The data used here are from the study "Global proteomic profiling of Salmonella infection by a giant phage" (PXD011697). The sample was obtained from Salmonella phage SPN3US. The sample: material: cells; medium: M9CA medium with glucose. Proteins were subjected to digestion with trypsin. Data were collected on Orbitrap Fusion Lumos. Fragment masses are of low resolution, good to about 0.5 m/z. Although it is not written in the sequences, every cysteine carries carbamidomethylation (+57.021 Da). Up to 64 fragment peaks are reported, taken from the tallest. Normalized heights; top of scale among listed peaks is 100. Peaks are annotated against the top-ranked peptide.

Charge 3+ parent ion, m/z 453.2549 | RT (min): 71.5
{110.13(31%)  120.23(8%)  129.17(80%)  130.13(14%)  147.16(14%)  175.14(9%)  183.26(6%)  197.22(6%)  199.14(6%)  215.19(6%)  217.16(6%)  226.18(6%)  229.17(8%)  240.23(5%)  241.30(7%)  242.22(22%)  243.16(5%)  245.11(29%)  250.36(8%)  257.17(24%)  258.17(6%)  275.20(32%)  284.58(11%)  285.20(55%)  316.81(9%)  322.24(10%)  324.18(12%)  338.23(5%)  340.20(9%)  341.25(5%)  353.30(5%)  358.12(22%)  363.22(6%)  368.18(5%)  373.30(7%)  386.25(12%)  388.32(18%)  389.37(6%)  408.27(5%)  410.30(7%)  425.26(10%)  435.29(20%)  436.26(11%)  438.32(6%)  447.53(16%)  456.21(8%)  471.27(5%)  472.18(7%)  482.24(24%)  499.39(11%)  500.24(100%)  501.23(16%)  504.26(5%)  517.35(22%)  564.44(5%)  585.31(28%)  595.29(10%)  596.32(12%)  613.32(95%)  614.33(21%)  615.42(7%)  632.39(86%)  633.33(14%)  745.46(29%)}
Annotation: 110.13 (H immonium), 120.23 (F immonium), 129.17 (y1-H2O), 147.16 (y1), 257.17 (a2 or y2-H2O), 275.20 (y2), 285.20 (b2), 316.81 (y5 2+), 358.12 (a3), 368.18 (b3-H2O), 373.30 (y6 2+), 386.25 (b3), 388.32 (y3), 389.37 (y3 M+1), 447.53 (prec-H2O 3+), 482.24 (b4-H2O), 499.39 (y4-H2O), 500.24 (b4), 501.23 (b4 M+1), 517.35 (y4), 595.29 (b5-H2O), 613.32 (b5), 614.33 (b5 M+1), 632.39 (y5), 633.33 (y5 M+1), 745.46 (y6)
Shortlist:
  HFTNLLDELKK (prob. 99%)
Mods: none
Formula: C62H100N16O18
Theoretical neutral mass: 1356.7402 Da
Precursor mass error: +2.0 ppm
Matched intensity: 69%
Backbone bonds with an ion: 9 of 10
From protein: Uncharacterized protein (SPN3US_0022, G5DEB5)